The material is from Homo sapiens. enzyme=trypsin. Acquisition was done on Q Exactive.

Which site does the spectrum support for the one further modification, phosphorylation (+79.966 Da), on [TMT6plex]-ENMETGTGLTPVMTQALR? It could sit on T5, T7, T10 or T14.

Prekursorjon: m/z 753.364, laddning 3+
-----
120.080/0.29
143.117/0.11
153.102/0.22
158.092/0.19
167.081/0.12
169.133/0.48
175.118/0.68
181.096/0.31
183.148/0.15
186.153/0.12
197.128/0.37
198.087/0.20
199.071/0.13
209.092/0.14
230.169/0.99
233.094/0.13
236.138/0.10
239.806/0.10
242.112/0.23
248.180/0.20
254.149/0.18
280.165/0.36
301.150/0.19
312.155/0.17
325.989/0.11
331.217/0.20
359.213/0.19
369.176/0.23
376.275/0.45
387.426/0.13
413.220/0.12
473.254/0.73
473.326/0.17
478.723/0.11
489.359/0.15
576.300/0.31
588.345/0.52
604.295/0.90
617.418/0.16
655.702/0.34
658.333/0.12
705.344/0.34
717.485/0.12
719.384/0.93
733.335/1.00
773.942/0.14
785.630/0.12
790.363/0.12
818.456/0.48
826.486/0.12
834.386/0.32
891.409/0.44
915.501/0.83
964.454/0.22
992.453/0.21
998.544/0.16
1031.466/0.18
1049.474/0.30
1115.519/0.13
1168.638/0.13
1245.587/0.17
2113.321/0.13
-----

The signal assigned to b7 at 992.453 and b8 at 1049.474 is compatible with T10 and not with T7. T10 accounts for y5 at 588.345, y6 at 719.384 and y8 at 915.501, which T14 cannot do. The observation of b5 at 834.386, b6 at 891.409 and b8 at 1049.474 is consistent with T10 and inconsistent with T5. T10 bears the modification, and the peptide is [TMT6plex]-ENMETGTGLT[Phospho]PVMTQALR.

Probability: 99%
Marked peaks:
m/z 158.092: y1-17
m/z 169.133: int. PV-28
m/z 175.118: y1
m/z 197.128: int. PV
m/z 230.169: cleaved tag
m/z 233.094: int. MT
m/z 301.150: int. TQA
m/z 331.217: a1
m/z 359.213: b1
m/z 473.254: b2
m/z 576.300: a3
m/z 588.345: y5
m/z 604.295: b3
m/z 705.344: a4
m/z 719.384: y6
m/z 733.335: b4
m/z 818.456: y7
m/z 834.386: b5
m/z 891.409: b6
m/z 915.501: y8
m/z 964.454: a7
m/z 992.453: b7
m/z 998.544: y9-98
m/z 1031.466: b8-18
m/z 1049.474: b8
m/z 1168.638: y11-98
m/z 1245.587: b10-98